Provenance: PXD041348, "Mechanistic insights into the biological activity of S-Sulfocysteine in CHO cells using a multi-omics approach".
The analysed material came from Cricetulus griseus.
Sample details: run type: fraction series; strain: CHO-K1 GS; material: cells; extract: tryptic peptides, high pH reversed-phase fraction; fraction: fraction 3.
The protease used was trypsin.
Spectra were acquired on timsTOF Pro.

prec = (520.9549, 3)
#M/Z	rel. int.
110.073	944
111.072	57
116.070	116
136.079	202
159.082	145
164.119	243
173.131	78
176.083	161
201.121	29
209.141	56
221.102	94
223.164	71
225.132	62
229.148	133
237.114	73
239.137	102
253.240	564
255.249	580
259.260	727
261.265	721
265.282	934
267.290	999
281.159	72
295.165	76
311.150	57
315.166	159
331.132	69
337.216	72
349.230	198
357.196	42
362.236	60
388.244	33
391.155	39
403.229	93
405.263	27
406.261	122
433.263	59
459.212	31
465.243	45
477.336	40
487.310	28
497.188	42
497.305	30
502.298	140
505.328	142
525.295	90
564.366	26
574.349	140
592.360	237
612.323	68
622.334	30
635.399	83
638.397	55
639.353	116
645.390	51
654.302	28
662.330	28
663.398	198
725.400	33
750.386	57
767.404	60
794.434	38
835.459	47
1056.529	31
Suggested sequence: [TMTpro]-TVSAMQHVLDR (secure, 99%)
Mods: a TMTpro tag on the N-terminus
Intensity explained: 25%
Bond coverage: 8 of 10
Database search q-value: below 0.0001
What each peak is:
110.073,imm H
592.360,b3+
663.398,b4+
505.328,b2+
502.298,y4+
574.349,b3-H2O+
406.261,b1+
639.353,y5+
403.229,y3+
635.399,a4+
767.404,y6+
750.386,y6-NH3+
645.390,b4-H2O+
465.243,int. HVLD
477.336,a2+
794.434,b5+
1056.529,y9+
622.334,y5-NH3+
564.366,a3+